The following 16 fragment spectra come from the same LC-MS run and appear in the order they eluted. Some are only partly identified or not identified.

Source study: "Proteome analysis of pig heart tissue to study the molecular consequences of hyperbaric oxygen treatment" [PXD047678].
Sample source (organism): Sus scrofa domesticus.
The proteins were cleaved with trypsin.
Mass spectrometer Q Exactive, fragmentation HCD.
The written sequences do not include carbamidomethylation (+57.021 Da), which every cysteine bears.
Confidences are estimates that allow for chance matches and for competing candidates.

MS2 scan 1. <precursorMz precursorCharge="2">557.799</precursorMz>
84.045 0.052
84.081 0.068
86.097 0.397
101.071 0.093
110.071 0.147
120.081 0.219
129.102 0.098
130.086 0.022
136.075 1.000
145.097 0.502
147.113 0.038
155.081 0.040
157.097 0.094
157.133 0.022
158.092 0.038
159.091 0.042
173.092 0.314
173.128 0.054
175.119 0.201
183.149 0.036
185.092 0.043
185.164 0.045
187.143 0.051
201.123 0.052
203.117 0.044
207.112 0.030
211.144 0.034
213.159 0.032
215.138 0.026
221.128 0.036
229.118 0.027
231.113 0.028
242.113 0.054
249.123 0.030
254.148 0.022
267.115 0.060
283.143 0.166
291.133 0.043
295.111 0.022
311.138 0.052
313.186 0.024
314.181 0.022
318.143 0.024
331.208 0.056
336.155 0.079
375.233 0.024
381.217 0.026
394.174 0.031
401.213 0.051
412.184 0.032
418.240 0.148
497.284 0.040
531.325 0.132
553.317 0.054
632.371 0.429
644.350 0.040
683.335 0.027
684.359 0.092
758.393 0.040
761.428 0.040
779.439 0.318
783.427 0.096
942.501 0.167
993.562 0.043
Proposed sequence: TAYFTISGVR (prob. 0.99)
Peaks accounted for: 86.097 [immonium L/I] | 120.081 [immonium F] | 129.102 [int(GV-CO)] | 136.075 [immonium Y] | 145.097 [a2] | 155.081 [b2-H2O] | 157.097 [int(GV)] | 158.092 [y1-NH3] | 173.092 [b2] | 173.128 [int(IS-CO)] | 175.119 [y1] | 187.143 [int(TI-CO)] | 201.123 [int(IS)] | 215.138 [int(TI)] | 221.128 [int(FT-CO)] | 231.113 [int(FT-H2O)] | 249.123 [int(FT)] | 283.143 [int(YF-CO)] | 311.138 [int(YF)] | 314.181 [y3-NH3] | 318.143 [b3-H2O] | 331.208 [y3] | 336.155 [b3] | 381.217 [y7-H2O^2+] | 394.174 [int(YFT-H2O)] | 401.213 [y4-NH3] | 412.184 [int(YFT)] | 418.240 [y4] | 531.325 [y5] | 632.371 [y6] | 761.428 [y7-H2O] | 779.439 [y7] | 942.501 [y8]

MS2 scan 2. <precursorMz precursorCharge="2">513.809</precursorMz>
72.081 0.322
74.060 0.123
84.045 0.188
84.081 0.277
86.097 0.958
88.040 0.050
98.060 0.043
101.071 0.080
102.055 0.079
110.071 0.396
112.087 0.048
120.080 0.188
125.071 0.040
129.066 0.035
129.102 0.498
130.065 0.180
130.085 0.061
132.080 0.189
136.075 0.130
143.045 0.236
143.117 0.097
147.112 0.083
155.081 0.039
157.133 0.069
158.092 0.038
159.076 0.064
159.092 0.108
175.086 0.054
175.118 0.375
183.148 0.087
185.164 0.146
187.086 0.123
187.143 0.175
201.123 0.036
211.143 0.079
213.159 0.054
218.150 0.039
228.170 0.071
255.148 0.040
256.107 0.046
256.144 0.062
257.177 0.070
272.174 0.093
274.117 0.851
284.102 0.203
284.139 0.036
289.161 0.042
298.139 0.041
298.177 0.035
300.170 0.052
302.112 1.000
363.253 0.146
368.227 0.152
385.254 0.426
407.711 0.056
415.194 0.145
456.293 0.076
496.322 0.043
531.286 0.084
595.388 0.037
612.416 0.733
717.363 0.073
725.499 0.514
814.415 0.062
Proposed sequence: DWLVKPIR (prob. 0.99)
Peaks accounted for: 72.081 [immonium V] | 84.081 [immonium K-NH3] | 86.097 [immonium L/I] | 88.040 [a1] | 112.087 [immonium R-NH3] | 158.092 [y1-NH3] | 159.092 [immonium W] | 175.118 [y1] | 183.148 [int(PI-CO)] | 185.164 [int(LV-CO)] | 211.143 [int(PI)] | 213.159 [int(LV)] | 228.170 [int(VK)] | 257.177 [y4^2+] | 272.174 [int(WL-CO)] | 274.117 [a2] | 284.102 [b2-H2O] | 300.170 [int(WL)] | 302.112 [b2] | 363.253 [y6^2+] | 368.227 [y3-NH3] | 385.254 [y3] | 415.194 [b3] | 456.293 [y7^2+] | 496.322 [y4-NH3] | 595.388 [y5-NH3] | 612.416 [y5] | 725.499 [y6]

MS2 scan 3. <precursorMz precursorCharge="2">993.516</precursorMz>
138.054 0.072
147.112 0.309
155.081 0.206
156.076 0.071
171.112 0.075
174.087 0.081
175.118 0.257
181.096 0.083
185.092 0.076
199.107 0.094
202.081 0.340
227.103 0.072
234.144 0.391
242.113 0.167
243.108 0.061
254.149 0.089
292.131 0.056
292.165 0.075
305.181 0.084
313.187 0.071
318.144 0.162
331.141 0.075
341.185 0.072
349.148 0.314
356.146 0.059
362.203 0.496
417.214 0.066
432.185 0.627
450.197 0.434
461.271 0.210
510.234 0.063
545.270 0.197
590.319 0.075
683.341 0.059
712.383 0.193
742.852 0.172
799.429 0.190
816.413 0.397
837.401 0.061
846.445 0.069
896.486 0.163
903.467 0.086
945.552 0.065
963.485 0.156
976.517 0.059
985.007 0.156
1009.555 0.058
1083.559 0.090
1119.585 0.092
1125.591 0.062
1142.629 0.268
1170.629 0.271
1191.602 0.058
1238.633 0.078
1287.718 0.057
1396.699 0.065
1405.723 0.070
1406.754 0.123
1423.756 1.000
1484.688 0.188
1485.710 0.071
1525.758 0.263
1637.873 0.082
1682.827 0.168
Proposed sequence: NSFTIPSRPGIPEEVGASK (prob. 0.99)
Peaks accounted for: 147.112 [y1] | 155.081 [int(PG)] | 171.112 [int(GI)] | 174.087 [a2] | 185.092 [int(PS)] | 199.107 [int(PE-CO)] | 202.081 [b2] | 227.103 [int(PE)] | 234.144 [y2] | 305.181 [y3] | 331.141 [b3-H2O] | 349.148 [b3] | 356.146 [int(PEE)] | 362.203 [y4] | 432.185 [b4-H2O] | 450.197 [b4] | 461.271 [y5] | 545.270 [b5-H2O] | 590.319 [y6] | 712.383 [y14^2+] | 816.413 [y8] | 903.467 [b8] | 985.007 [p-NH3^2+] | 1083.559 [y11] | 1142.629 [a11] | 1170.629 [b11] | 1396.699 [b13] | 1405.723 [y14-H2O] | 1423.756 [y14] | 1525.758 [b14] | 1637.873 [y16]

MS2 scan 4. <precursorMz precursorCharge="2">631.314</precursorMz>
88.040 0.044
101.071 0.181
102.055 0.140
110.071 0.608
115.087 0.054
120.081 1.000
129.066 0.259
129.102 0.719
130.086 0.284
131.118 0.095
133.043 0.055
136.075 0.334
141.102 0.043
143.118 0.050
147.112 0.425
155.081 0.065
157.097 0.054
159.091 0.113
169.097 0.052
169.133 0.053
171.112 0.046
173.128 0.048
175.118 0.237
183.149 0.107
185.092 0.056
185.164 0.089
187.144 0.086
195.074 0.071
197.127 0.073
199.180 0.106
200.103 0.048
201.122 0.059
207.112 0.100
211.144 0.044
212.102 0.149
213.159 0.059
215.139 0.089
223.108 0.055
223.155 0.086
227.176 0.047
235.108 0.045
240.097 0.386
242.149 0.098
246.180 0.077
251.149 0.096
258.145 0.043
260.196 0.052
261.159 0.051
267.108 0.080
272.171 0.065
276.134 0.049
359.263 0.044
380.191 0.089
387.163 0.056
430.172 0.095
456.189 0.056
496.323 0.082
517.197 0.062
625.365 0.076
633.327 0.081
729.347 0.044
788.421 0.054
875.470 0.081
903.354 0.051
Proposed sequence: [-17.0265]-QQFSYEHIVK (prob. 0.99)
Peaks accounted for: 101.071 [immonium Q] | 102.055 [immonium E] | 110.071 [immonium H] | 120.081 [immonium F] | 129.102 [y1-H2O] | 130.086 [y1-NH3] | 136.075 [immonium Y] | 147.112 [y1] | 185.164 [int(IV-CO)] | 207.112 [int(FS-CO)] | 212.102 [a2] | 213.159 [int(IV)] | 223.155 [int(HI-CO)] | 235.108 [int(FS)] | 240.097 [b2] | 246.180 [y2] | 251.149 [int(HI)] | 267.108 [int(EH)] | 276.134 [int(QF)] | 359.263 [y3] | 380.191 [int(EHI)] | 387.163 [b3] | 430.172 [int(YEH)] | 456.189 [b4-H2O] | 496.323 [y4] | 625.365 [y5] | 788.421 [y6] | 875.470 [y7] | 903.354 [b7]

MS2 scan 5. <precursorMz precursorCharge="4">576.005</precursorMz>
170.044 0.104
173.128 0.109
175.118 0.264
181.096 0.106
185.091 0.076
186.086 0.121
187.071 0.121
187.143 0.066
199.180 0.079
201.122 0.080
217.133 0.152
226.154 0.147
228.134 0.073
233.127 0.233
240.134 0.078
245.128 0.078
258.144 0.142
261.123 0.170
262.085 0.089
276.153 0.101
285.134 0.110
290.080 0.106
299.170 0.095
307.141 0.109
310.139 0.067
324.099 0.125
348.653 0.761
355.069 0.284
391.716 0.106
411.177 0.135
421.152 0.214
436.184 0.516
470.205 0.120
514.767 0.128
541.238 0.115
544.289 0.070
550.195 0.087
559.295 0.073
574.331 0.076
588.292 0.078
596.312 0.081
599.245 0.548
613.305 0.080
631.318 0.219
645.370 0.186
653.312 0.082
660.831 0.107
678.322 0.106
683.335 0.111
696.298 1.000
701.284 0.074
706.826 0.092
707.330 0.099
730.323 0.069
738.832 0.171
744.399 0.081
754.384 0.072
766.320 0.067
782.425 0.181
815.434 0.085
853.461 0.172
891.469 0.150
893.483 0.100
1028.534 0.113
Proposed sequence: KPFGNSLFHM[+15.9949]EDGEPYCEK (prob. 0.99)
Peaks accounted for: 173.128 [int(SL-CO)] | 187.071 [int(GE)] | 201.122 [int(SL)] | 217.133 [int(PF-CO)] | 226.154 [b2] | 233.127 [int(PY-CO)] | 245.128 [int(PF)] | 258.144 [y2-H2O] | 261.123 [int(PY)] | 262.085 [int(CE-CO)] | 276.153 [y2] | 285.134 [int(FH)] | 290.080 [int(CE)] | 324.099 [int(YC)] | 348.653 [y5^2+] | 421.152 [int(PYC)] | 436.184 [y3] | 514.767 [b9^2+] | 544.289 [b5] | 550.195 [int(EPYC)] | 588.292 [b10^2+] | 599.245 [y4] | 613.305 [b6-H2O] | 631.318 [b6] | 696.298 [y5] | 730.323 [b13-NH3^2+] | 738.832 [b13^2+] | 744.399 [b7] | 891.469 [b8] | 1028.534 [b9]

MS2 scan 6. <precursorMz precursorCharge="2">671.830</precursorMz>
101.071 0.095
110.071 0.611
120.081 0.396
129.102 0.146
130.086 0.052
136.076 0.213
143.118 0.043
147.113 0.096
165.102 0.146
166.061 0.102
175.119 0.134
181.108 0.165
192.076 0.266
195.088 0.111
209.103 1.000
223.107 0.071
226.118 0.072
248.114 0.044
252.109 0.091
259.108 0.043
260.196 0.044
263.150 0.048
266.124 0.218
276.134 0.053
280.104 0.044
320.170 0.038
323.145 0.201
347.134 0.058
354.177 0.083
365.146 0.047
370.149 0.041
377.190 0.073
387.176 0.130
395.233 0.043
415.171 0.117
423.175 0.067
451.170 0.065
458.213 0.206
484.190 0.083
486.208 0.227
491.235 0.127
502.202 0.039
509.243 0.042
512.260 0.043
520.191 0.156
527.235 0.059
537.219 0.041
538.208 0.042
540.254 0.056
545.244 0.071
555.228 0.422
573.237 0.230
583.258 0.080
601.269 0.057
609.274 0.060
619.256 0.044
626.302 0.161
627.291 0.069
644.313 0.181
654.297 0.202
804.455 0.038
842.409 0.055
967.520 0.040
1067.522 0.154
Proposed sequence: FQPQQFQYTR (prob. 0.90)
Peaks accounted for: 101.071 [immonium Q] | 120.081 [immonium F] | 136.076 [immonium Y] | 175.119 [y1] | 259.108 [b2-NH3] | 276.134 [b2] | 842.409 [y6] | 1067.522 [y8]

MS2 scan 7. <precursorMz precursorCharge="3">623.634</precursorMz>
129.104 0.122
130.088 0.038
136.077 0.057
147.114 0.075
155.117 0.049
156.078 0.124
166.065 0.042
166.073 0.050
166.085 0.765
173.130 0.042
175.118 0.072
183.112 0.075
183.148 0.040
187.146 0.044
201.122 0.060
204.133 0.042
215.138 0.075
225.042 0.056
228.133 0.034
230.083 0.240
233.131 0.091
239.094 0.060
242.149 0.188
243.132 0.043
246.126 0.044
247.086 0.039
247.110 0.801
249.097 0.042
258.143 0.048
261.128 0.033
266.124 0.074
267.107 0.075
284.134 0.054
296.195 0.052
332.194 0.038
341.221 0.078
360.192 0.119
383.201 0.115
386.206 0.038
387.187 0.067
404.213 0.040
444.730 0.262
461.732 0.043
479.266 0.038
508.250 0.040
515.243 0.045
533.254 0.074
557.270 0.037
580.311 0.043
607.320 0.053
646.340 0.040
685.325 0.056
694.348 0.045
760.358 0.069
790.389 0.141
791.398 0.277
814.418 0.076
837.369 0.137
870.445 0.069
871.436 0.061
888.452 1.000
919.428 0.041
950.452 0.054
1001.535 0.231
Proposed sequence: LEQHVDDLEGSLEQEK (prob. 0.90)
Peaks accounted for: 130.088 [y1-NH3] | 147.114 [y1] | 215.138 [a2] | 243.132 [b2] | 258.143 [y2-H2O] | 386.206 [y3-H2O] | 387.187 [y3-NH3] | 404.213 [y3] | 508.250 [b4] | 515.243 [y4-H2O] | 533.254 [y4] | 607.320 [b5] | 646.340 [y5] | 790.389 [y7] | 837.369 [b7] | 919.428 [y8] | 950.452 [b8]
Looks chimeric with: VM[+15.9949]LPPNTFQGK, charge 2, m/z 624.33; its peaks: 204.133 [y2] | 247.110 [b2] | 332.194 [y3] | 360.192 [b3] | 694.348 [y6] | 791.398 [y7] | 888.452 [y8] | 1001.535 [y9]

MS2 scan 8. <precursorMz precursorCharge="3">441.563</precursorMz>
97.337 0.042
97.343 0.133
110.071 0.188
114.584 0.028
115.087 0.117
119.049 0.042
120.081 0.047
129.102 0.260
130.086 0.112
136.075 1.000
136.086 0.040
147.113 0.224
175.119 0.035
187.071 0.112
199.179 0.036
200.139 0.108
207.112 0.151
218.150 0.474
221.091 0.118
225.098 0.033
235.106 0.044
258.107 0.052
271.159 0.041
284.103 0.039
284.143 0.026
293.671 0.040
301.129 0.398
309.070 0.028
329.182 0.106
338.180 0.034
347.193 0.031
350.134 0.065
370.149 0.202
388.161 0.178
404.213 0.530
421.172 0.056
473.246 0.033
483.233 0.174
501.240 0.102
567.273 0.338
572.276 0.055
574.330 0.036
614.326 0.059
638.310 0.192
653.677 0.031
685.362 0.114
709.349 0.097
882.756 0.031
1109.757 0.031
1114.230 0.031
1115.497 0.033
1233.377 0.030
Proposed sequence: YHSLLAAYGEAK (prob. 0.99)
Peaks accounted for: 110.071 [immonium H] | 129.102 [y1-H2O] | 130.086 [y1-NH3] | 136.075 [immonium Y] | 147.113 [y1] | 187.071 [int(GE)] | 200.139 [y2-H2O] | 207.112 [int(AY-CO)] | 218.150 [y2] | 221.091 [int(YG)] | 225.098 [int(HS)] | 235.106 [int(AY)] | 258.107 [int(GEA)] | 284.143 [y5^2+] | 301.129 [b2] | 329.182 [y3-H2O] | 338.180 [int(HSL)] | 347.193 [y3] | 350.134 [int(YGE)] | 370.149 [b3-H2O] | 388.161 [b3] | 404.213 [y4] | 421.172 [int(AYGE)] | 473.246 [a4] | 483.233 [b4-H2O] | 501.240 [b4] | 567.273 [y5] | 614.326 [b5] | 638.310 [y6] | 685.362 [b6] | 709.349 [y7]

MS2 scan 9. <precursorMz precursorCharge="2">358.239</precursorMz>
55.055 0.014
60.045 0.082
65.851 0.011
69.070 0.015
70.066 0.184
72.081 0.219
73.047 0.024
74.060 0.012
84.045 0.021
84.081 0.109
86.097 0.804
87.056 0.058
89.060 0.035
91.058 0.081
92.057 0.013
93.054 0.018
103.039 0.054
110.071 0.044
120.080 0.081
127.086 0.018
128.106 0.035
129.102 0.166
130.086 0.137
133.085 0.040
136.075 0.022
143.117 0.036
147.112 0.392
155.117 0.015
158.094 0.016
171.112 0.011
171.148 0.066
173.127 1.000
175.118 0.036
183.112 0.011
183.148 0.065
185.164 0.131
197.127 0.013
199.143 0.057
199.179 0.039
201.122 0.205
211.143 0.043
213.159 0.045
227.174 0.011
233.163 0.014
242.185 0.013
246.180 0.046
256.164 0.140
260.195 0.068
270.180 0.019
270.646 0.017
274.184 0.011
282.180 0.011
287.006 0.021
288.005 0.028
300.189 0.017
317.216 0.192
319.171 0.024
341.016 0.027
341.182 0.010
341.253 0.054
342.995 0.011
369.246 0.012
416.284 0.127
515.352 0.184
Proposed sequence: SLVVGLK (prob. 0.95)
Protein match: Protein-glutamine gamma-glutamyltransferase 2 (TGM2, A0A0B8RZZ6)
Organism: Sus scrofa
Peaks accounted for: 60.045 [a1] | 72.081 [immonium V] | 84.081 [immonium K-NH3] | 86.097 [immonium L/I] | 129.102 [y1-H2O] | 130.086 [y1-NH3] | 143.117 [int(GL-CO)] | 147.112 [y1] | 171.112 [int(GL)] | 171.148 [int(VV-CO)] | 173.127 [a2] | 183.112 [b2-H2O] | 185.164 [int(LV-CO)] | 199.143 [int(VV)] | 201.122 [b2] | 213.159 [int(LV)] | 242.185 [y2-H2O] | 256.164 [int(VVG)] | 260.195 [y2] | 270.180 [int(VGL)] | 282.180 [b3-H2O] | 300.189 [b3] | 317.216 [y3] | 369.246 [int(LVVG)] | 416.284 [y4] | 515.352 [y5]

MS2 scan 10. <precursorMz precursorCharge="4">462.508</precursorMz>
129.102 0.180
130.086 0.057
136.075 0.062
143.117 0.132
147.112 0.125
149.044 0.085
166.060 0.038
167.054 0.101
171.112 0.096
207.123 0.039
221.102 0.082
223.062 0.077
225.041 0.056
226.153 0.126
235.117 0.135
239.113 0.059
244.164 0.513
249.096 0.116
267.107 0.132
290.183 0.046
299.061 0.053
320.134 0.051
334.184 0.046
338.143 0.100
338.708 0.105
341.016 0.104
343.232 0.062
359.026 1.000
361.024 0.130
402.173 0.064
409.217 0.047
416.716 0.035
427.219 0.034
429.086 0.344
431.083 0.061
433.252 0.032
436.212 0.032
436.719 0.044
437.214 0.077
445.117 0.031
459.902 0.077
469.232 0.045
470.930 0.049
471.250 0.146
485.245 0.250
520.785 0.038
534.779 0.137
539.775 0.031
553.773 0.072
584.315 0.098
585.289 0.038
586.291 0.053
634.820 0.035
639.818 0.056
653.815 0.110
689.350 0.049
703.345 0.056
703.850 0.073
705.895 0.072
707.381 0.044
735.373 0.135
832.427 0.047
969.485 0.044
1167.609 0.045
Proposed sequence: VAEHPPRPASEPHVVPK (prob. 0.90)
Peaks accounted for: 129.102 [y1-H2O] | 130.086 [y1-NH3] | 143.117 [a2] | 147.112 [y1] | 171.112 [b2] | 226.153 [y2-H2O] | 244.164 [y2] | 290.183 [y5^2+] | 320.134 [int(AEH-H2O)] | 334.184 [int(PHV)] | 338.143 [int(AEH)] | 338.708 [y6^2+] | 343.232 [y3] | 409.217 [a4] | 433.252 [int(PHVV)] | 437.214 [b4] | 469.232 [b13^3+] | 470.930 [y13^3+] | 586.291 [b11^2+] | 634.820 [b12^2+] | 703.345 [b13^2+] | 703.850 [b13^2+ isotope] | 705.895 [y13^2+]

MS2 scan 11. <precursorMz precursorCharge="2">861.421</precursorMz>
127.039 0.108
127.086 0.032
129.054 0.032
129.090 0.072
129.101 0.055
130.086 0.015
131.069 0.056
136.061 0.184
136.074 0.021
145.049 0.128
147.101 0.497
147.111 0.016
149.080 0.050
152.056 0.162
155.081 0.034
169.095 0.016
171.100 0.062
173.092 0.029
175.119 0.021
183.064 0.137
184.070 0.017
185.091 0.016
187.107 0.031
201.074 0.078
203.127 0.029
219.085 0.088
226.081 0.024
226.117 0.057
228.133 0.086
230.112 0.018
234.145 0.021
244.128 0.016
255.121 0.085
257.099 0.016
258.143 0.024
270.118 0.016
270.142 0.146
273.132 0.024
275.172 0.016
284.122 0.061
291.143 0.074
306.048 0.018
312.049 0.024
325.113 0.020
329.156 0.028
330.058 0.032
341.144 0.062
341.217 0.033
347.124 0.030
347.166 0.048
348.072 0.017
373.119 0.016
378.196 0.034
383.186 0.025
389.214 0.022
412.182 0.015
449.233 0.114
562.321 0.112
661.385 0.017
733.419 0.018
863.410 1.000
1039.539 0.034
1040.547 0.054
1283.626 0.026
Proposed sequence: DVGPADQGSYAVIAGSSK (prob. 0.90)
Peaks accounted for: 129.101 [y1-H2O] | 130.086 [y1-NH3] | 136.074 [immonium Y] | 147.111 [y1] | 187.107 [a2] | 234.145 [y2] | 244.128 [a3] | 378.196 [y4] | 449.233 [y5] | 562.321 [y6] | 661.385 [y7] | 1039.539 [y11]

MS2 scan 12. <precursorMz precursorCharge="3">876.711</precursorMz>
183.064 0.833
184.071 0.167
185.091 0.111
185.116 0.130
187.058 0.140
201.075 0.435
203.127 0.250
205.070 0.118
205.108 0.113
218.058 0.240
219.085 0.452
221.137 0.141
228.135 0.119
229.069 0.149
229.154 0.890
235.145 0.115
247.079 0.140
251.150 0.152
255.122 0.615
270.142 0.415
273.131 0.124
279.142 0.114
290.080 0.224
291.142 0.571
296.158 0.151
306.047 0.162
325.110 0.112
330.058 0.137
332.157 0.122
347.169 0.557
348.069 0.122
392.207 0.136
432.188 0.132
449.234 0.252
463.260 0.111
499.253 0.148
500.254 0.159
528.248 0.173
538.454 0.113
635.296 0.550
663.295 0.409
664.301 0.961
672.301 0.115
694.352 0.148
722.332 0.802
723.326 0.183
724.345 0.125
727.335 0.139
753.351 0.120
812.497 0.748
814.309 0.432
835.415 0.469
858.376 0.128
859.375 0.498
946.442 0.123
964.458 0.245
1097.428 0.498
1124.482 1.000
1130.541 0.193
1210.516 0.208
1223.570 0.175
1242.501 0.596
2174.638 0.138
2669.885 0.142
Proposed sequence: IHNLSESDCGEYVCEISGEGGTSK (prob. 0.90)
Peaks accounted for: 251.150 [b2] | 392.207 [y4] | 449.234 [y5] | 635.296 [y7] | 694.352 [b6] | 722.332 [y8] | 835.415 [y9] | 946.442 [y10-H2O] | 964.458 [y10] | 1124.482 [y11] | 1223.570 [y12] | 1242.501 [b11]

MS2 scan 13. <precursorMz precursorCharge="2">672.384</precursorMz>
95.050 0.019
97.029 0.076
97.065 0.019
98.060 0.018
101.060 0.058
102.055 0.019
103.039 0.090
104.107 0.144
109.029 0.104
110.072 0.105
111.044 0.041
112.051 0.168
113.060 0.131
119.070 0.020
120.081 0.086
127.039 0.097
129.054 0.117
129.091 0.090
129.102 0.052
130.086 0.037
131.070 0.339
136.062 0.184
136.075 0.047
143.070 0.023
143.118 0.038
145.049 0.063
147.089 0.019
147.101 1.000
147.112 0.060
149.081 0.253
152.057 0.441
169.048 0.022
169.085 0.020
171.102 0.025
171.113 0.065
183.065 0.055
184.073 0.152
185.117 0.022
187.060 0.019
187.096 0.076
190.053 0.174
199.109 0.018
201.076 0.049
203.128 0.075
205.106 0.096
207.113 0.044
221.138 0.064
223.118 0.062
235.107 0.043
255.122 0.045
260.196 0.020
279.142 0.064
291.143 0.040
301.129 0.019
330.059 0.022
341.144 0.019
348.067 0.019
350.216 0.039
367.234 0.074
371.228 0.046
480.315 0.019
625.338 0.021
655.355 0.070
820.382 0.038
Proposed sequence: IVHYVIETLEK (prob. 0.60)
Peaks accounted for: 102.055 [immonium E] | 110.072 [immonium H] | 129.102 [y1-H2O] | 130.086 [y1-NH3] | 136.075 [immonium Y] | 147.112 [y1] | 350.216 [b3] | 371.228 [y3-H2O]

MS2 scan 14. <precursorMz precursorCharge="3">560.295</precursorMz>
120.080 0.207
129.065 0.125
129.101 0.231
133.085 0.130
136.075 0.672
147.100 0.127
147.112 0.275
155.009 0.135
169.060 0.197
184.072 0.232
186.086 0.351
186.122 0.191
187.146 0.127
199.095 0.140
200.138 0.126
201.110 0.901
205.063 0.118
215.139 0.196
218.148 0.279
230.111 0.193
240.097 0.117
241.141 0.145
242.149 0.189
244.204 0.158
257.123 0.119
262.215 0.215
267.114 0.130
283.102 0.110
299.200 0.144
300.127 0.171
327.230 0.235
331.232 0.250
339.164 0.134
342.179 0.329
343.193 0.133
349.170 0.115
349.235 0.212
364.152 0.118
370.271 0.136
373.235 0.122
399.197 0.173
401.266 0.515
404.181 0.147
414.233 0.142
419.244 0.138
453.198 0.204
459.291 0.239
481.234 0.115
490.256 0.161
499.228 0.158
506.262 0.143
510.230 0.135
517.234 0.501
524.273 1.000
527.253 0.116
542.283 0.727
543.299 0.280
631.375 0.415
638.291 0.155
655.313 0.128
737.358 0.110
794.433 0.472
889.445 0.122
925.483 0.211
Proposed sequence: GQNVQQVMYATGALAK (prob. 0.90)
Peaks accounted for: 129.101 [y1-H2O] | 136.075 [immonium Y] | 147.112 [y1] | 169.060 [b2-NH3] | 186.086 [b2] | 200.138 [y2-H2O] | 218.148 [y2] | 230.111 [int(ATG)] | 242.149 [int(GAL)] | 283.102 [b3-NH3] | 300.127 [b3] | 331.232 [y3] | 343.193 [int(TGAL)] | 399.197 [b4] | 459.291 [y5] | 510.230 [b5-NH3] | 527.253 [b5] | 631.375 [y7] | 638.291 [b6-NH3] | 655.313 [b6] | 737.358 [b7-NH3] | 794.433 [y8] | 925.483 [y9]

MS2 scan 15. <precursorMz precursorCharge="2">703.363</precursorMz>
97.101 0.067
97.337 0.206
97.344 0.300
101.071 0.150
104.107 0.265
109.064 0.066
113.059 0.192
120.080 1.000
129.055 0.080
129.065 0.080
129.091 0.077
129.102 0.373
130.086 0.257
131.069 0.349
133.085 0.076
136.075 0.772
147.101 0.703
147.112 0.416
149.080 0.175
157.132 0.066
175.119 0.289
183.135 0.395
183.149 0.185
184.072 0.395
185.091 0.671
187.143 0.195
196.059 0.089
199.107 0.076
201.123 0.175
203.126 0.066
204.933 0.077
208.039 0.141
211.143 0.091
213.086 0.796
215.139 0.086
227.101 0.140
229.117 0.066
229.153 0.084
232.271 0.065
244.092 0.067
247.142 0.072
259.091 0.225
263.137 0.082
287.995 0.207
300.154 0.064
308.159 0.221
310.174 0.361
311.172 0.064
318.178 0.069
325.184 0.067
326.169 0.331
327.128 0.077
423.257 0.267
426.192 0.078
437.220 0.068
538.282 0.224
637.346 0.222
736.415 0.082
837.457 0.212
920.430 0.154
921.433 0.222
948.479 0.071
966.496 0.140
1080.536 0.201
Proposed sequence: DPLNETVVDLYK (prob. 0.99)
Peaks accounted for: 129.102 [y1-H2O] | 130.086 [y1-NH3] | 136.075 [immonium Y] | 147.112 [y1] | 185.091 [a2] | 213.086 [b2] | 308.159 [b3-H2O] | 310.174 [y2] | 325.184 [int(PLN)] | 326.169 [b3] | 423.257 [y3] | 538.282 [y4] | 637.346 [y5] | 736.415 [y6] | 837.457 [y7] | 948.479 [y8-H2O] | 966.496 [y8] | 1080.536 [y9]

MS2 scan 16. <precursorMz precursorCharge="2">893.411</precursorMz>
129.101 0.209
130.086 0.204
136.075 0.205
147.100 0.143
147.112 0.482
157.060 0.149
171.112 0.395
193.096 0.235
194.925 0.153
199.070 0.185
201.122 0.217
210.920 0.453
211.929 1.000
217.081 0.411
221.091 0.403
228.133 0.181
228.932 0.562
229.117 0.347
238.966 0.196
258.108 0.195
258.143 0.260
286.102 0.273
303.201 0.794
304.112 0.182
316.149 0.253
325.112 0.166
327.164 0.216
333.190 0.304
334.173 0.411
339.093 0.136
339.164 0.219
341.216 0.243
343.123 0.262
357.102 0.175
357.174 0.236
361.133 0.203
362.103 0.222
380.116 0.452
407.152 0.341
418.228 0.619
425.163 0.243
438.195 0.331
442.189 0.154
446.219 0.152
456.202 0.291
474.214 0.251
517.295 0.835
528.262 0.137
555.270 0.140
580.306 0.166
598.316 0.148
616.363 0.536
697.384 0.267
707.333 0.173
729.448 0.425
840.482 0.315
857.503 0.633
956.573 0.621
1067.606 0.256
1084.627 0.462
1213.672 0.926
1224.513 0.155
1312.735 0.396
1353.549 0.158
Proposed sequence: GYIVEMQEEGTTDWK (prob. 0.90)
Peaks accounted for: 129.101 [y1-H2O] | 130.086 [y1-NH3] | 136.075 [immonium Y] | 147.112 [y1] | 193.096 [a2] | 221.091 [b2] | 333.190 [y2] | 334.173 [b3] | 707.333 [y6] | 1224.513 [y10] | 1353.549 [y11]